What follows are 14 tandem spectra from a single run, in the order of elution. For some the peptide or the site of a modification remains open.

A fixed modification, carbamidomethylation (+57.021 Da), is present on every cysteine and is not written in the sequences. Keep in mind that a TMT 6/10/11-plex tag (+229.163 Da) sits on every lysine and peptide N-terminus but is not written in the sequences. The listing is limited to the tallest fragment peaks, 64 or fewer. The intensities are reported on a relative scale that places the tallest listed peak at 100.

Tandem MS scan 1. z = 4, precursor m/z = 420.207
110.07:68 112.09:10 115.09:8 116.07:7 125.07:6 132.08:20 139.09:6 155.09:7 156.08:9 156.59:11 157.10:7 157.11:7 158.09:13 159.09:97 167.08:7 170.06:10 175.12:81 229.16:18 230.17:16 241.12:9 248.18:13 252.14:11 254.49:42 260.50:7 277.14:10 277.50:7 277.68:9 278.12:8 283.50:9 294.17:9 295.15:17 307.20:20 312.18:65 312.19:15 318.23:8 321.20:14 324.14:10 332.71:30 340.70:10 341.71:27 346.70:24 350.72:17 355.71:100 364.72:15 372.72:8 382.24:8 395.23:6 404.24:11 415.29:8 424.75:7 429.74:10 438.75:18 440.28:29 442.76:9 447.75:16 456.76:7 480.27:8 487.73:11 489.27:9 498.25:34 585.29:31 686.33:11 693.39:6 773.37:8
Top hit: ARPSS[Phospho]PSTSWHR
Confidence in the match: 65%
Close rivals: ARPS[Phospho]SPSTSWHR, probability 30%
Localization is not certain.
Marked peaks under the best match: 175.12 -> y(1)+ | 312.18 -> y(2)+ | 156.59 -> y(2)++ | 498.25 -> y(3)+ | 585.29 -> y(4)+ | 686.33 -> y(5)+ | 773.37 -> y(6)+ | 229.16 -> b(2)++ | 277.68 -> b(3)++ | 321.20 -> b(4)++ | 157.11 -> y(1)-H2O+ | 158.09 -> y(1)-NH3+ | 294.17 -> y(2)-H2O+ | 295.15 -> y(2)-NH3+ | 241.12 -> y(3)-NH3++ | 440.28 -> b(2)-NH3+ | 312.19 -> b(4)-H2O++ | 355.71 -> b(5)-H3PO4++ | 404.24 -> b(6)-H3PO4++ | 447.75 -> b(7)-H3PO4++ | 487.73 -> b(7)-H2O++ | 324.14 -> int. WH | 110.07 -> Imm-H | 112.09 -> Imm-R-NH3 | 159.09 -> Imm-W | 230.17 -> cleaved tag

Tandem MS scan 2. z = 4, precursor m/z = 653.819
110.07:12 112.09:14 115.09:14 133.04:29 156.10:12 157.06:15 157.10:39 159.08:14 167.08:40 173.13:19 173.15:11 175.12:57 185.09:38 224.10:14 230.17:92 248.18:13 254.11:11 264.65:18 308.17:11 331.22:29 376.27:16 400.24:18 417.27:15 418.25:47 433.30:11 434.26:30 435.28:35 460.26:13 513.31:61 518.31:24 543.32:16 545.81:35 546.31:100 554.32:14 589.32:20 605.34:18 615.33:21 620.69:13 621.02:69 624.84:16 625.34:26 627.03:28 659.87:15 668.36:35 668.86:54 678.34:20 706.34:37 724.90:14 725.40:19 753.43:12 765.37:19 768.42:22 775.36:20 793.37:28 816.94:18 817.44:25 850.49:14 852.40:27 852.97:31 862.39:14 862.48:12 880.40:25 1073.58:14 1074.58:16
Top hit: TSQCSSPSLSASPGS[Phospho]PTRPQIR at M+2
Confidence in the match: 95%
Marked peaks: 175.12 -> y(1)+ | 513.31 -> y(4)+ | 434.26 -> y(7)++ | 331.22 -> b(1)+ | 418.25 -> b(2)+ | 546.31 -> b(3)+ | 706.34 -> b(4)+ | 793.37 -> b(5)+ | 880.40 -> b(6)+ | 753.43 -> y(6)-NH3+ | 850.49 -> y(7)-NH3+ | 545.81 -> y(10)-H3PO4++ | 589.32 -> y(11)-H3PO4++ | 624.84 -> y(12)-H3PO4++ | 668.36 -> y(13)-H3PO4++ | 724.90 -> y(14)-H3PO4++ | 765.37 -> y(14)-NH3++ | 768.42 -> y(15)-H3PO4++ | 816.94 -> y(16)-H3PO4++ | 400.24 -> b(2)-H2O+ | 775.36 -> b(5)-H2O+ | 862.39 -> b(6)-H2O+ | 518.31 -> a(3)+ | 678.34 -> a(4)+ | 852.40 -> a(6)+ | 157.10 -> int. SP-CO | 159.08 -> int. SA | 167.08 -> int. SP-H2O | 185.09 -> int. SP | 112.09 -> Imm-R-NH3 | 133.04 -> Imm-C(cam) | 230.17 -> cleaved tag | 625.34 -> y(12)-H3PO4++ 13C | 668.86 -> y(13)-H3PO4++ 13C | 725.40 -> y(14)-H3PO4++ 13C | 817.44 -> y(16)-H3PO4++ 13C

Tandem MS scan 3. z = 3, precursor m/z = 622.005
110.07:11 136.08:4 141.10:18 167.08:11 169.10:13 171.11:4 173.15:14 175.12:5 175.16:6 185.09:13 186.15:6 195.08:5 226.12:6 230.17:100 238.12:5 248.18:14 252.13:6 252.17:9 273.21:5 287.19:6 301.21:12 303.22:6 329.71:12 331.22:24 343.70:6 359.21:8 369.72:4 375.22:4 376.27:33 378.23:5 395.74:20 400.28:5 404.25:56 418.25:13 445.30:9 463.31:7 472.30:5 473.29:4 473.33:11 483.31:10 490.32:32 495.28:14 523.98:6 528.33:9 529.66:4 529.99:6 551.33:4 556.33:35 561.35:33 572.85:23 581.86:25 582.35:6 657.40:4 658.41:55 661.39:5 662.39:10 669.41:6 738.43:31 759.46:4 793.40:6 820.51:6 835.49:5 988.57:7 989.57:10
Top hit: TPQLS[Phospho]PATTPANK
Confidence in the match: 99%
Marked peaks: 376.27 -> y(1)+ | 490.32 -> y(2)+ | 561.35 -> y(3)+ | 658.41 -> y(4)+ | 329.71 -> y(4)++ | 759.46 -> y(5)+ | 331.22 -> b(1)+ | 556.33 -> b(3)+ | 669.41 -> b(4)+ | 473.29 -> y(2)-NH3+ | 738.43 -> b(5)-H3PO4+ | 835.49 -> b(6)-H3PO4+ | 303.22 -> a(1)+ | 400.28 -> a(2)+ | 528.33 -> a(3)+ | 230.17 -> cleaved tag

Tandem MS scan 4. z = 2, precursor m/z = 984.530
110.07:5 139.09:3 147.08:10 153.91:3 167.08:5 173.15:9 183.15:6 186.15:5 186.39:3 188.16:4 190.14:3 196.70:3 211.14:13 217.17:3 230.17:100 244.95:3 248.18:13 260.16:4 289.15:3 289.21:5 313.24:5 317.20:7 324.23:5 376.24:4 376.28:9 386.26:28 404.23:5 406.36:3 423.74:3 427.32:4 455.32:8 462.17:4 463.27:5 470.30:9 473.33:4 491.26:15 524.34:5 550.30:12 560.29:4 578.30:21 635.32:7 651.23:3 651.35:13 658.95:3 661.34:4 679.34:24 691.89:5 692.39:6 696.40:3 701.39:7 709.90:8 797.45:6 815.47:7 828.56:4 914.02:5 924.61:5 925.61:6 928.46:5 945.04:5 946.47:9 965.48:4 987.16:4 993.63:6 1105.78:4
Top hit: SSSSTPTS[Phospho]PKPLLQ
Confidence in the match: 95%
Marked peaks: 147.08 -> y(1)+ | 260.16 -> y(2)+ | 470.30 -> y(4)+ | 924.61 -> y(6)+ | 317.20 -> b(1)+ | 404.23 -> b(2)+ | 491.26 -> b(3)+ | 578.30 -> b(4)+ | 679.34 -> b(5)+ | 993.63 -> y(7)-H3PO4+ | 560.29 -> b(4)-H2O+ | 661.34 -> b(5)-H2O+ | 946.47 -> b(8)-H3PO4+ | 289.21 -> a(1)+ | 376.24 -> a(2)+ | 463.27 -> a(3)+ | 550.30 -> a(4)+ | 651.35 -> a(5)+ | 324.23 -> int. PLL | 230.17 -> cleaved tag

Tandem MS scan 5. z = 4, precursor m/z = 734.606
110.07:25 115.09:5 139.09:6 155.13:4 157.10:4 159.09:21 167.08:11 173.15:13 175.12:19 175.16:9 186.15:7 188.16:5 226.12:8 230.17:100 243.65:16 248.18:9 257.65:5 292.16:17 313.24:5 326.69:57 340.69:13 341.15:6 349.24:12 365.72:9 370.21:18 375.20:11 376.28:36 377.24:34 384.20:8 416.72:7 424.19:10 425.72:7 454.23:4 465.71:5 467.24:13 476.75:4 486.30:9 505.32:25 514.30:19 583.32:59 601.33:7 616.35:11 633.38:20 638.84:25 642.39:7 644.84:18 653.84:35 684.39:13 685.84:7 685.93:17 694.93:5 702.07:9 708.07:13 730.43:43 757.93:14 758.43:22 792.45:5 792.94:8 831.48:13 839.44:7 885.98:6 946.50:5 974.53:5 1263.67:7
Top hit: FHS[Phospho]PSTTWS[Phospho]PNKDTPQEK at M+1
Confidence in the match: 80%
Close rivals: FHS[Phospho]PS[Phospho]TTWSPNKDTPQEK at M+1, probability 5%
Localization is not certain.
Marked peaks under the best match: 376.28 -> y(1)+ | 505.32 -> y(2)+ | 633.38 -> y(3)+ | 730.43 -> y(4)+ | 365.72 -> y(4)++ | 831.48 -> y(5)+ | 946.50 -> y(6)+ | 757.93 -> y(9)++ | 377.24 -> b(1)+ | 514.30 -> b(2)+ | 257.65 -> b(2)++ | 341.15 -> b(3)++ | 616.35 -> y(3)-NH3+ | 792.45 -> y(10)-H3PO4++ | 583.32 -> b(3)-H3PO4+ | 292.16 -> b(3)-H3PO4++ | 340.69 -> b(4)-H3PO4++ | 384.20 -> b(5)-H3PO4++ | 424.19 -> b(5)-H2O++ | 349.24 -> a(1)+ | 486.30 -> a(2)+ | 226.12 -> int. PQ | 684.39 -> int. PNKD | 110.07 -> Imm-H | 159.09 -> Imm-W | 230.17 -> cleaved tag | 758.43 -> y(9)++ 13C | 792.94 -> y(10)-H3PO4++ 13C

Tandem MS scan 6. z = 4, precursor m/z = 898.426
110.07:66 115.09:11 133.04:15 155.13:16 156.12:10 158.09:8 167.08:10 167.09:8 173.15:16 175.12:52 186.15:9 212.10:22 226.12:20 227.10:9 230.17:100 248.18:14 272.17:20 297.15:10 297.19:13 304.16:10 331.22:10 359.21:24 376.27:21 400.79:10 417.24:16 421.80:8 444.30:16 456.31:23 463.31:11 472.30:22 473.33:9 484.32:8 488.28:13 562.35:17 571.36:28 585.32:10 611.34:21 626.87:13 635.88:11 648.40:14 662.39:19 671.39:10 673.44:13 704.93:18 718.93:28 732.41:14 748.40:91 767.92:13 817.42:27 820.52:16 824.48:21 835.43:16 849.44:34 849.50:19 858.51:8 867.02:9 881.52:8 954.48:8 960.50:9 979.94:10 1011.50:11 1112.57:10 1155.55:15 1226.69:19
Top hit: VKRS[Phospho]PDEALPGGLSGCSSGSGHS[Phospho]PYALER at M+1
Confidence in the match: 95%
Marked peaks: 175.12 -> y(1)+ | 304.16 -> y(2)+ | 417.24 -> y(3)+ | 488.28 -> y(4)+ | 748.40 -> y(6)+ | 421.80 -> b(3)++ | 611.34 -> b(6)++ | 767.92 -> b(9)++ | 158.09 -> y(1)-NH3+ | 817.42 -> y(7)-H3PO4+ | 954.48 -> y(8)-H3PO4+ | 1011.50 -> y(9)-H3PO4+ | 1155.55 -> y(11)-H3PO4+ | 456.31 -> b(4)-H3PO4++ | 562.35 -> b(6)-H3PO4++ | 626.87 -> b(7)-H3PO4++ | 662.39 -> b(8)-H3PO4++ | 718.93 -> b(9)-H3PO4++ | 824.48 -> b(12)-H3PO4++ | 212.10 -> int. PGG | 110.07 -> Imm-H | 133.04 -> Imm-C(cam) | 230.17 -> cleaved tag

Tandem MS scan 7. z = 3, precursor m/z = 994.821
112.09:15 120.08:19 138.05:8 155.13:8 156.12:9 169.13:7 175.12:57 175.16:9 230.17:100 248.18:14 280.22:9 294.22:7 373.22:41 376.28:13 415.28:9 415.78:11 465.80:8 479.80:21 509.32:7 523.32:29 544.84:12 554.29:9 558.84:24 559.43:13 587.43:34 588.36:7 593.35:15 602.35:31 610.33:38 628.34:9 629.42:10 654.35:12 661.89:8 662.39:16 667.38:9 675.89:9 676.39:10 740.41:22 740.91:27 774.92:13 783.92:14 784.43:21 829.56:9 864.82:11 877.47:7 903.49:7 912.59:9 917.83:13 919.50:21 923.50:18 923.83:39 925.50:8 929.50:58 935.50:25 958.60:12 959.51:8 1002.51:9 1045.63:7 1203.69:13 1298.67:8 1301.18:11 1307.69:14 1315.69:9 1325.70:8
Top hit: KLEESASFESLS[Phospho]PSSRPAS[Phospho]PTR at M+1
Confidence in the match: 25%
Close rivals: KLEESASFESLSPS[Phospho]SRPAS[Phospho]PTR at M+1, probability 20%; KLEESASFESLSPSS[Phospho]RPAS[Phospho]PTR at M+1, probability 20%; KLEESASFES[Phospho]LSPSSRPAS[Phospho]PTR at M+1, probability 10%
Localization is not certain.
Marked peaks under the best match: 175.12 -> y(1)+ | 373.22 -> y(3)+ | 587.43 -> b(1)+ | 294.22 -> b(1)++ | 829.56 -> b(3)+ | 415.28 -> b(3)++ | 958.60 -> b(4)+ | 479.80 -> b(4)++ | 1045.63 -> b(5)+ | 523.32 -> b(5)++ | 558.84 -> b(6)++ | 1203.69 -> b(7)+ | 602.35 -> b(7)++ | 675.89 -> b(8)++ | 740.41 -> b(9)++ | 783.92 -> b(10)++ | 610.33 -> y(6)-H3PO4+ | 593.35 -> b(7)-H2O++ | 774.92 -> b(10)-H2O++ | 923.50 -> b(13)-H3PO4++ | 559.43 -> a(1)+ | 112.09 -> Imm-R-NH3 | 120.08 -> Imm-F | 230.17 -> cleaved tag | 415.78 -> b(3)++ 13C | 676.39 -> b(8)++ 13C | 740.91 -> b(9)++ 13C | 784.43 -> b(10)++ 13C

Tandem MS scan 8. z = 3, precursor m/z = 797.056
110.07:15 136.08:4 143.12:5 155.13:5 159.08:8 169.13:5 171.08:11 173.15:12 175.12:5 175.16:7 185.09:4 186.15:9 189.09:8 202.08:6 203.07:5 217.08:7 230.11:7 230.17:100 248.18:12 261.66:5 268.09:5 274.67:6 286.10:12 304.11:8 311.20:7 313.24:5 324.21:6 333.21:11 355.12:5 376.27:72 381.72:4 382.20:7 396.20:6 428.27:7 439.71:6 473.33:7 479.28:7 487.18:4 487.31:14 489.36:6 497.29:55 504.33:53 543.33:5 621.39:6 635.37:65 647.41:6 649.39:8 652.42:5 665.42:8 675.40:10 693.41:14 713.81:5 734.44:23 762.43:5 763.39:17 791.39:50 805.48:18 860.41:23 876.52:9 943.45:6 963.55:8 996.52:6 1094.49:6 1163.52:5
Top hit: PTS[Phospho]PVSTDSNMSAAVMQK
Confidence in the match: 98%
Marked peaks: 376.27 -> y(1)+ | 504.33 -> y(2)+ | 635.37 -> y(3)+ | 734.44 -> y(4)+ | 805.48 -> y(5)+ | 876.52 -> y(6)+ | 963.55 -> y(7)+ | 428.27 -> b(2)+ | 791.39 -> b(5)+ | 1094.49 -> b(8)+ | 487.31 -> y(2)-NH3+ | 497.29 -> b(3)-H3PO4+ | 693.41 -> b(5)-H3PO4+ | 860.41 -> b(6)-H2O+ | 996.52 -> b(8)-H3PO4+ | 1163.52 -> b(9)-H2O+ | 763.39 -> a(5)+ | 159.08 -> int. SA | 171.08 -> int. ST-H2O | 189.09 -> int. ST | 202.08 -> int. SN | 203.07 -> int. DS | 217.08 -> int. TD | 230.11 -> int. SAA | 286.10 -> int. STD-H2O | 304.11 -> int. STD | 230.17 -> cleaved tag

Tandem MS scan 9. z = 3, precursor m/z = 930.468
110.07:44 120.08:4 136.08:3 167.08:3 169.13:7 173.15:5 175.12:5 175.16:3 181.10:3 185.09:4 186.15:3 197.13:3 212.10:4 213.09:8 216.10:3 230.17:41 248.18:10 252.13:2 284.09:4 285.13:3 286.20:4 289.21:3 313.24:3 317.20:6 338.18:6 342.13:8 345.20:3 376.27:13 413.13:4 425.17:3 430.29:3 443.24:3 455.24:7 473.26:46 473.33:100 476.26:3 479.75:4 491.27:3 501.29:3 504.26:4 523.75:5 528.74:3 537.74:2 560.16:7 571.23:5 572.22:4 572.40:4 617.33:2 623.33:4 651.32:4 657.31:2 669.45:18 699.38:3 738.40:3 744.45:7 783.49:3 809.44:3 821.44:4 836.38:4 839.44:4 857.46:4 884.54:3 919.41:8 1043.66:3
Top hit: SSS[Phospho]PPATHFPDETEITNPVPK
Confidence in the match: 85%
Close rivals: SS[Phospho]SPPATHFPDETEITNPVPK, probability 10%
Localization is not certain.
Marked peaks under the best match: 376.27 -> y(1)+ | 473.33 -> y(2)+ | 572.40 -> y(3)+ | 669.45 -> y(4)+ | 783.49 -> y(5)+ | 884.54 -> y(6)+ | 317.20 -> b(1)+ | 571.23 -> b(3)+ | 836.38 -> b(6)+ | 537.74 -> b(8)++ | 473.26 -> b(3)-H3PO4+ | 738.40 -> b(6)-H3PO4+ | 839.44 -> b(7)-H3PO4+ | 919.41 -> b(7)-H2O+ | 528.74 -> b(8)-H2O++ | 289.21 -> a(1)+ | 169.13 -> int. PV-CO | 185.09 -> int. PD-CO | 197.13 -> int. PV | 212.10 -> int. NP | 213.09 -> int. PD | 216.10 -> int. TN | 285.13 -> int. HF | 342.13 -> int. PDE | 504.26 -> int. PPATH | 572.22 -> int. PDETE | 651.32 -> int. PPATHF | 110.07 -> Imm-H | 120.08 -> Imm-F | 230.17 -> cleaved tag

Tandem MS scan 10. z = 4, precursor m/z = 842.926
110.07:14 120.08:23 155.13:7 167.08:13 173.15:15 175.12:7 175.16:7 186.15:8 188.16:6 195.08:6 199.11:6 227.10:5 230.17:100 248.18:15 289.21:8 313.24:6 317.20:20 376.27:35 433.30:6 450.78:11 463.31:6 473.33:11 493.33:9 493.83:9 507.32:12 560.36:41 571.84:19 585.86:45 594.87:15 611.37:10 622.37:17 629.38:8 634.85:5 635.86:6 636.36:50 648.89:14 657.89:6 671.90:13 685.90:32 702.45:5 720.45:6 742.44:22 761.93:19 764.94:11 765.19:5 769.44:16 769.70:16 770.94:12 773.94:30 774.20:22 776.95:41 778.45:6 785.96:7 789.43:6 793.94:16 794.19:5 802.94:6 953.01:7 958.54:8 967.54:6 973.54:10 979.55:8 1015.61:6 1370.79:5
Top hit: SPEKIEEVLS[Phospho]PEGS[Phospho]PSKS[Phospho]PSK
Confidence in the match: 95%
Marked peaks: 376.27 -> y(1)+ | 463.31 -> y(2)+ | 560.36 -> y(3)+ | 634.85 -> y(7)++ | 317.20 -> b(1)+ | 450.78 -> b(4)++ | 507.32 -> b(5)++ | 571.84 -> b(6)++ | 636.36 -> b(7)++ | 1370.79 -> b(8)+ | 685.90 -> b(8)++ | 742.44 -> b(9)++ | 629.38 -> y(4)-H3PO4+ | 493.83 -> y(5)-H3PO4++ | 585.86 -> y(7)-H3PO4++ | 776.95 -> b(10)-H3PO4++ | 289.21 -> a(1)+ | 230.17 -> cleaved tag

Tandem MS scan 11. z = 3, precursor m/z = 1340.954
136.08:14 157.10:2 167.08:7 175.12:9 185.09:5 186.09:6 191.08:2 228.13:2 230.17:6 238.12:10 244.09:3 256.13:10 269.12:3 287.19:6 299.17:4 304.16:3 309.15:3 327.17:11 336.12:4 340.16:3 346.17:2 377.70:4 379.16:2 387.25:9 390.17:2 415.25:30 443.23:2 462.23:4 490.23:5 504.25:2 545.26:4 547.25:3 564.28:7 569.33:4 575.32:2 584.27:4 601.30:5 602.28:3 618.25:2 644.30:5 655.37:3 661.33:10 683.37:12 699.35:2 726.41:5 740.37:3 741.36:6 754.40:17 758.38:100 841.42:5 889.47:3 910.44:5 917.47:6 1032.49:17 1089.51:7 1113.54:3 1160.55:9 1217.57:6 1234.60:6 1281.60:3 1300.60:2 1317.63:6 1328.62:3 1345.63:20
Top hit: GQPGNAYDGAGQPSAAYLSM[Oxidation]SQGAVANANST[Phospho]PPPYER at M+1
Confidence in the match: 85%
Close rivals: GQPGNAYDGAGQPSAAYLSM[Oxidation]SQGAVANANS[Phospho]TPPPYER at M+1, probability 5%
Localization is not certain.
Marked peaks under the best match: 175.12 -> y(1)+ | 304.16 -> y(2)+ | 564.28 -> y(4)+ | 661.33 -> y(5)+ | 758.38 -> y(6)+ | 287.19 -> b(1)+ | 415.25 -> b(2)+ | 569.33 -> b(4)+ | 683.37 -> b(5)+ | 754.40 -> b(6)+ | 917.47 -> b(7)+ | 1032.49 -> b(8)+ | 1089.51 -> b(9)+ | 1160.55 -> b(10)+ | 1217.57 -> b(11)+ | 1345.63 -> b(12)+ | 547.25 -> y(4)-NH3+ | 644.30 -> y(5)-NH3+ | 740.37 -> y(6)-H2O+ | 741.36 -> y(6)-NH3+ | 841.42 -> y(7)-H3PO4+ | 1113.54 -> y(10)-H3PO4+ | 387.25 -> a(2)+ | 655.37 -> a(5)+ | 726.41 -> a(6)+ | 889.47 -> a(7)+ | 1317.63 -> a(12)+ | 157.10 -> int. PS-CO | 167.08 -> int. PS-H2O | 185.09 -> int. PS | 186.09 -> int. NA | 228.13 -> int. GAV | 238.12 -> int. PSA-H2O | 244.09 -> int. DGA | 256.13 -> int. PSA | 269.12 -> int. PGN | 299.17 -> int. GAVA | 327.17 -> int. PSAA | 336.12 -> int. YDG | 340.16 -> int. PGNA | 390.17 -> int. PYE | 490.23 -> int. PSAAY | 584.27 -> int. PPPYE | 618.25 -> int. PGNAYD | 136.08 -> Imm-Y | 230.17 -> cleaved tag

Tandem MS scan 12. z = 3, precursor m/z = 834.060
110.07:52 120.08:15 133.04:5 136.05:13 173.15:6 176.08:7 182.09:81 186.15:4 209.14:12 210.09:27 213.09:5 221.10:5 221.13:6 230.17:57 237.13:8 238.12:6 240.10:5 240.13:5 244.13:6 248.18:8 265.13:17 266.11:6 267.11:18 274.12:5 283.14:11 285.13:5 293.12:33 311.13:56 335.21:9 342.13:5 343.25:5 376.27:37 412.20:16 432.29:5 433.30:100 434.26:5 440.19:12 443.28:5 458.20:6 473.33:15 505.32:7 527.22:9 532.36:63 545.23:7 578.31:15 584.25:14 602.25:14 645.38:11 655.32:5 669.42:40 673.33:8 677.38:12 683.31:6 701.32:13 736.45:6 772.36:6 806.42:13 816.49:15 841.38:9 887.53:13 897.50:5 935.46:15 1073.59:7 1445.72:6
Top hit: GFGSVEELCTNSS[Phospho]LGM[Oxidation]EK at M+1
Confidence in the match: 45%
Close rivals: GFGSVEELCTNS[Phospho]SLGM[Oxidation]EK at M+1, probability 30%
Localization is not certain.
Marked peaks under the best match: 376.27 -> y(1)+ | 505.32 -> y(2)+ | 434.26 -> b(2)+ | 578.31 -> b(4)+ | 677.38 -> b(5)+ | 806.42 -> b(6)+ | 935.46 -> b(7)+ | 645.38 -> y(4)-CH4SO+ | 120.08 -> Imm-F | 133.04 -> Imm-C(cam) | 230.17 -> cleaved tag

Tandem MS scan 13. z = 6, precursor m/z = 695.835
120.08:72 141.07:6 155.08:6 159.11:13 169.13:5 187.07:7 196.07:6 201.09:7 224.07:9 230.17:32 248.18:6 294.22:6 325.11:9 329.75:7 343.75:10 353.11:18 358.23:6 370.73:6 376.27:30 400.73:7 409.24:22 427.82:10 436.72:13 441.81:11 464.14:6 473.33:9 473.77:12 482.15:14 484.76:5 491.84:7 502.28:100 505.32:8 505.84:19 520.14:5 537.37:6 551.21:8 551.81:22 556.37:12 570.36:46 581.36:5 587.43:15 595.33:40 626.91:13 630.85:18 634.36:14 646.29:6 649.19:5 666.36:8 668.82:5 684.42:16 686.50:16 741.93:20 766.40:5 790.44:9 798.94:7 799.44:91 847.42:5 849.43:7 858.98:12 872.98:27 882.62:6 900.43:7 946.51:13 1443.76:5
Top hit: KVPVQEIDDDFFPS[Phospho]S[Phospho]GEEAEAASVGEGGGGGRK at M+1
Confidence in the match: 98%
Marked peaks: 376.27 -> y(1)+ | 409.24 -> y(7)++ | 473.77 -> y(8)++ | 502.28 -> y(9)++ | 551.81 -> y(10)++ | 595.33 -> y(11)++ | 630.85 -> y(12)++ | 666.36 -> y(13)++ | 766.40 -> y(15)++ | 587.43 -> b(1)+ | 294.22 -> b(1)++ | 686.50 -> b(2)+ | 343.75 -> b(2)++ | 882.62 -> b(4)+ | 441.81 -> b(4)++ | 505.84 -> b(5)++ | 570.36 -> b(6)++ | 626.91 -> b(7)++ | 684.42 -> b(8)++ | 741.93 -> b(9)++ | 799.44 -> b(10)++ | 872.98 -> b(11)++ | 400.73 -> y(7)-NH3++ | 790.44 -> b(10)-H2O++ | 187.07 -> int. GE | 201.09 -> int. EA | 120.08 -> Imm-F | 230.17 -> cleaved tag

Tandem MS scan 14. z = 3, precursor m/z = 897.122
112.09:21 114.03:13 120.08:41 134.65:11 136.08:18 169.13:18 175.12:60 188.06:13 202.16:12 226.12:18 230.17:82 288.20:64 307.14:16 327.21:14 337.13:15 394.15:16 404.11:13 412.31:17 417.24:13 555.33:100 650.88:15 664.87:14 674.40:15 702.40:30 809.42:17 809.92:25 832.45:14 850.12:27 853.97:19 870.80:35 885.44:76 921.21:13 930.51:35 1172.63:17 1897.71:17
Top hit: PLDFLDLERPPTT[Phospho]PQNEEIR
Confidence in the match: 80%
Close rivals: PLDFLDLERPPT[Phospho]TPQNEEIR, probability 10%
Localization is not certain.
Marked peaks under the best match: 175.12 -> y(1)+ | 288.20 -> y(2)+ | 417.24 -> y(3)+ | 885.44 -> y(7)+ | 555.33 -> b(3)+ | 702.40 -> b(4)+ | 930.51 -> b(6)+ | 1172.63 -> b(8)+ | 664.87 -> b(9)++ | 853.97 -> b(13)-H3PO4++ | 412.31 -> a(2)+ | 226.12 -> int. PQ | 112.09 -> Imm-R-NH3 | 120.08 -> Imm-F | 230.17 -> cleaved tag

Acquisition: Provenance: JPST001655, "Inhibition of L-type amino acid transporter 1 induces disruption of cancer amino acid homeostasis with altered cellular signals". This sample is of Homo sapiens origin. Experimental condition: material: biliary tract cancer cells; strain: KKU-100; time: 15 min; extract: Fe(III)-IMAC phosphopeptide enrichment. Proteins were proteolysed with trypsin. Instrument of acquisition: Q Exactive.